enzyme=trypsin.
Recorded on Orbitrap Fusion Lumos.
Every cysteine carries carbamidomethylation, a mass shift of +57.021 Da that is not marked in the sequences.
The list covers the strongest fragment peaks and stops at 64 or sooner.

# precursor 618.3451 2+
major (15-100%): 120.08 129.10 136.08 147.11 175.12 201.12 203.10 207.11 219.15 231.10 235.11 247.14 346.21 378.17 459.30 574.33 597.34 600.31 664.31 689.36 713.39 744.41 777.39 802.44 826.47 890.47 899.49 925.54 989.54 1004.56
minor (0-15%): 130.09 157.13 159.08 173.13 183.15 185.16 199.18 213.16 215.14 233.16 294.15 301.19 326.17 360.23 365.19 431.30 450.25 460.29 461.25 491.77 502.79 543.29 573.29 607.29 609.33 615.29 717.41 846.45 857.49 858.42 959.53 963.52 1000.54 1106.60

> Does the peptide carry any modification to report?
Yes, it has oxidation on M12.

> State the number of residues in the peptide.
Peptide length = 13 residues.

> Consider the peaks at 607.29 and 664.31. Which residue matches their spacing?
Measured gap 57.02 versus residue mass 57.02: a match to glycine (G).

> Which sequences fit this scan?
VFVIIGGGGAAM(ox)K
Est. probability: 0.99

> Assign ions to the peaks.
147.11 = y1, 294.15 = y2, 365.19 = y3, 607.29 = y7, 664.31 = y8, 777.39 = y9, 890.47 = y10, 989.54 = y11, 247.14 = b2, 346.21 = b3, 459.30 = b4, 129.10 = y1-H2O, 130.09 = y1-NH3, 543.29 = y7-CH4SO, 600.31 = y8-CH4SO, 713.39 = y9-CH4SO, 826.47 = y10-CH4SO, 925.54 = y11-CH4SO, 219.15 = a2, 431.30 = a4, 360.23 = internal FVI, 120.08 = immonium F